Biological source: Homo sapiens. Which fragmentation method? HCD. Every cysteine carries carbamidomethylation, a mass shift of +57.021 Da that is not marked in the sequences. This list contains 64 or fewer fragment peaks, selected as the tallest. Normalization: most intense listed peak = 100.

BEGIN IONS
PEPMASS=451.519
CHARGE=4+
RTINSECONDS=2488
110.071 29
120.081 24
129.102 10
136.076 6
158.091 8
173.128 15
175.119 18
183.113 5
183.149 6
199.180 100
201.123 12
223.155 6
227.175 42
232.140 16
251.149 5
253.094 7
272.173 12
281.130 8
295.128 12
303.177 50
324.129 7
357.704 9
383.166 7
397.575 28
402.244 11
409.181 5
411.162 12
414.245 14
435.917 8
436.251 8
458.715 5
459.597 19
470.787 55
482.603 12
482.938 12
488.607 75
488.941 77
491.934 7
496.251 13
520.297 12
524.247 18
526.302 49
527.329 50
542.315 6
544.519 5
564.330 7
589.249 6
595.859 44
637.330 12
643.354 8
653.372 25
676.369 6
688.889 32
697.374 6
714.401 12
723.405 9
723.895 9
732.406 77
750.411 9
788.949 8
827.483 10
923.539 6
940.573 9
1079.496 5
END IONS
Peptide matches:
1. ILLSADHIIIATGGRPR, 0.99
Mods: none
Calculated mass: 1802.0527 Da
Protein match: Thioredoxin reductase 2, mitochondrial (TXNRD2, Q9NNW7)
Assigned peaks: 199.180: a2, 732.406: y14^2, 488.941: y14^3 13C, 488.607: y14^3, 470.787: y9^2, 527.329: y10^2, 526.302: y15^3, 595.859: y11^2, 227.175: b2, 688.889: y13^2, 110.071: H immonium, 397.575: y11^3, 653.372: y12^2, 459.597: y13^3, 175.119: y1, 173.128: int LS-28, 414.245: y8^2, 201.123: int LS, 714.401: y7, 411.162: int SADH, 272.173: y2, 827.483: y8, 723.895: y14-17^2, 723.405: y14-18^2, 750.411: b7, 940.573: y9, 357.704: y7^2, 436.251: y12^3 13C, 435.917: y12^3, 788.949: y15^2, 158.091: y1-17, 253.094: int DH, 324.129: int ADH, 223.155: int HI-28, 697.374: y7-17, 923.539: y9-17, 542.315: y5, 183.113: int LS-18, 251.149: int HI